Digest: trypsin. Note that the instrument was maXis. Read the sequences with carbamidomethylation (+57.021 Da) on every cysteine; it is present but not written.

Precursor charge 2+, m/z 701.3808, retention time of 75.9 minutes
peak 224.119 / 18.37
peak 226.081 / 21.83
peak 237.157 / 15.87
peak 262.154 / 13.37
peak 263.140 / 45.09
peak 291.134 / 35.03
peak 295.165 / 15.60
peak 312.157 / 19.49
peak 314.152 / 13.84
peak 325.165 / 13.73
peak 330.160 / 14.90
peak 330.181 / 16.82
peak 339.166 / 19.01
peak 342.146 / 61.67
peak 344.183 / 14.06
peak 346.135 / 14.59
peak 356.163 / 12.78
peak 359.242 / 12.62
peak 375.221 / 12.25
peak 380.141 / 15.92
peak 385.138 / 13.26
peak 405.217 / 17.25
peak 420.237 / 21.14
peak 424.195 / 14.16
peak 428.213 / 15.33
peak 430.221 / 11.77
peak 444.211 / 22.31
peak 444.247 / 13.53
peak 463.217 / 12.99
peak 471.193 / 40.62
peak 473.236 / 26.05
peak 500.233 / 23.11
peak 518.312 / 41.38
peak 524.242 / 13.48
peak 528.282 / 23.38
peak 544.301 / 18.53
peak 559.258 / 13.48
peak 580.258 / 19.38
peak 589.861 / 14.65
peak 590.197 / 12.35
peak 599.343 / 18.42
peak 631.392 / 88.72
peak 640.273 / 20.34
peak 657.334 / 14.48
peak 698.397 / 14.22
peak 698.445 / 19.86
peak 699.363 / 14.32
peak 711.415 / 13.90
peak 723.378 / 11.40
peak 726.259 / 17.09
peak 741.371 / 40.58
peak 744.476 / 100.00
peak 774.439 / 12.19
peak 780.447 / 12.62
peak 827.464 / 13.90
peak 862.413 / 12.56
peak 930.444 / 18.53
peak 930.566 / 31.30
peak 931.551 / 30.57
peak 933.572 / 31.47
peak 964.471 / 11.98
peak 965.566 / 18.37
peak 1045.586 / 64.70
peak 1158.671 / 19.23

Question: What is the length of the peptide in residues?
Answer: It has 11 residues.

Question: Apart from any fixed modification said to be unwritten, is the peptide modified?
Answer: No modifications to list.

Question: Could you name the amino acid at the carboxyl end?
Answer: That is arginine (R).

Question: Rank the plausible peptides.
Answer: {"ENLDWLIVMLR": "high, 99%"}

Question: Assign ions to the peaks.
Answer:
744.476  y6
631.392  y5
1045.586  y8
518.312  y4
930.566  y7
528.282  int(LDWL)
226.081  b2-H2O
640.273  b5-H2O
1158.671  y9
339.166  b3-H2O

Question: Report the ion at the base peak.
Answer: The signal at m/z 744.476 corresponds to y6, namely the last 6 residues (LIVMLR), charge 1+.

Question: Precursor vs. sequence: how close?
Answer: The expected m/z is 701.3816, making the error -1.1 ppm.